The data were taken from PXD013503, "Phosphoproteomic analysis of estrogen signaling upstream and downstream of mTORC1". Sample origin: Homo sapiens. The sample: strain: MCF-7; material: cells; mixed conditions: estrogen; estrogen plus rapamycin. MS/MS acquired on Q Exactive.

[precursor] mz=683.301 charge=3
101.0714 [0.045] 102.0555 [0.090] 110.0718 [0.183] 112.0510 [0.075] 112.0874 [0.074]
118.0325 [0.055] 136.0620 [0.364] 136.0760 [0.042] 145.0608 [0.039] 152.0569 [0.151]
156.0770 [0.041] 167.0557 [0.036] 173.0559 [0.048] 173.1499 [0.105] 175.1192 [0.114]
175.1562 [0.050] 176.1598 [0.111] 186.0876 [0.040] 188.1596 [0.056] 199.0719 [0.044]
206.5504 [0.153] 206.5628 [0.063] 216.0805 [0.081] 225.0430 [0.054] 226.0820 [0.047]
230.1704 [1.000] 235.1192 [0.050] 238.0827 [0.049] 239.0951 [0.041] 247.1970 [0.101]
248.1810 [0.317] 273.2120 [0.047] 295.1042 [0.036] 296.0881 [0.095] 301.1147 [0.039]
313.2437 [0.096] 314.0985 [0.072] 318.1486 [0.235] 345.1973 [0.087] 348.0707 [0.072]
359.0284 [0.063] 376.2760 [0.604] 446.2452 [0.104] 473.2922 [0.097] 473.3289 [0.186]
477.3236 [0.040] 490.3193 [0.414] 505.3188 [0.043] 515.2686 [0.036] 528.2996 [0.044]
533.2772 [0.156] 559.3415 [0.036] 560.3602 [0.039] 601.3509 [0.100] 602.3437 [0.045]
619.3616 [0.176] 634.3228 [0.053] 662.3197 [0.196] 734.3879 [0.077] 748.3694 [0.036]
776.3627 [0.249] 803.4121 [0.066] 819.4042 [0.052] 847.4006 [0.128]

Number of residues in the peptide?
14 residues.

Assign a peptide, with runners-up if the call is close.
[TMT6plex]-DTSENADGQS[Phospho]DENK[TMT6plex]
P(correct): 0.99

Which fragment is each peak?
376.2760	y1+ +K[TMT6plex]
490.3193	y2+ +N
619.3616	y3+ +E
734.3879	y4+ +D
345.1973	b1+ +[TMT6plex]-D
446.2452	b2+ +T
533.2772	b3+ +S
662.3197	b4+ +E
776.3627	b5+ +N
847.4006	b6+ +A
473.2922	y2-NH3+
601.3509	y3-H2O+
803.4121	y5-H3PO4+
515.2686	b3-H2O+
634.3228	a4+
748.3694	a5+
819.4042	a6+
301.1147	int NAD
101.0714	imm. Q
102.0555	imm. E
230.1704	cleaved tag
602.3437	y3-H2O+ iso1

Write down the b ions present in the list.
b1, b2, b3, b4, b5 and b6.

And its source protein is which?
Matrin-3 (MATR3, P43243), residues 757 to 770.

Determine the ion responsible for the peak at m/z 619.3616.
m/z 619.3616 is identified as y3+, representing the last 3 residues (ENK), charge 1+.